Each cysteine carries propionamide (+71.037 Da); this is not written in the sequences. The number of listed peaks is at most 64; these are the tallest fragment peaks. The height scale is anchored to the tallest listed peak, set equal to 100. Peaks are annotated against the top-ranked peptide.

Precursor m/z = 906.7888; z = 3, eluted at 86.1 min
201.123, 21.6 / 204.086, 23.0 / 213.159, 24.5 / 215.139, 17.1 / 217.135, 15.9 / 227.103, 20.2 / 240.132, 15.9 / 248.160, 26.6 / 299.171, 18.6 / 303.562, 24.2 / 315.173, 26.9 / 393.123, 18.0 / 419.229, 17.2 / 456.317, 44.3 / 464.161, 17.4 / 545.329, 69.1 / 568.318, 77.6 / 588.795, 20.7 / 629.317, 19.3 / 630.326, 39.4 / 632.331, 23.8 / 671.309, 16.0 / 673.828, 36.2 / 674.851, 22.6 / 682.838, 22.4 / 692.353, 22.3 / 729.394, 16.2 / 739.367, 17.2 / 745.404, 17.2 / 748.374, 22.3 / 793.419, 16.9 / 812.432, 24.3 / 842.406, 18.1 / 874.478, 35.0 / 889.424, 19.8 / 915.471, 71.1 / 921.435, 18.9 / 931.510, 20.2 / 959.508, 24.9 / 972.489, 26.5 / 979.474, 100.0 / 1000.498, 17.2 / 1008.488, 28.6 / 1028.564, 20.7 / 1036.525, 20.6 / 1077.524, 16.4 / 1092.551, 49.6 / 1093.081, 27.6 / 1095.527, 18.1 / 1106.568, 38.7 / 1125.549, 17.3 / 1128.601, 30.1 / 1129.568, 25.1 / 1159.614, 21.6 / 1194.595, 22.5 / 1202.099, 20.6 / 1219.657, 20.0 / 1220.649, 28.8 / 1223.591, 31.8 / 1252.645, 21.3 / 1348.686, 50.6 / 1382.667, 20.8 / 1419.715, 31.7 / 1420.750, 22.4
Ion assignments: y2 at 248.160; y5 at 545.329; y6 at 692.353; y7 at 793.419; y9 at 979.474; y10 at 1092.551; y11 at 1223.591; y15++ at 812.432; b3 at 299.171; b9 at 1008.488; b10 at 1095.527; b11 at 1194.595; b13 at 1382.667; b14++ at 748.374; y9-CH4SO at 915.471; y10-CH4SO at 1028.564; y22-NH3++ at 1202.099; b7-H2O at 745.404; b10-H2O at 1077.524; b11-H2O++ at 588.795; b13-H2O++ at 682.838; b14-H2O++ at 739.367
Assignment: GLQVVEHACSVTSLMLGETM[Oxidation]PSITK - secure
Modifications: oxidation on M20
Error: +0.3 ppm
Share of listed intensity explained: 39%
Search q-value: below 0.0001
Measured neutral mass: 2717.345 Da

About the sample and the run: Sample species: Bos taurus. Sample details: strain: German Holstein; material: kidney cortex and medulla; medium: total mixed ration, 15% crude protein. Proteins were cut into peptides with trypsin. Mass spectrometer used: Q Exactive HF.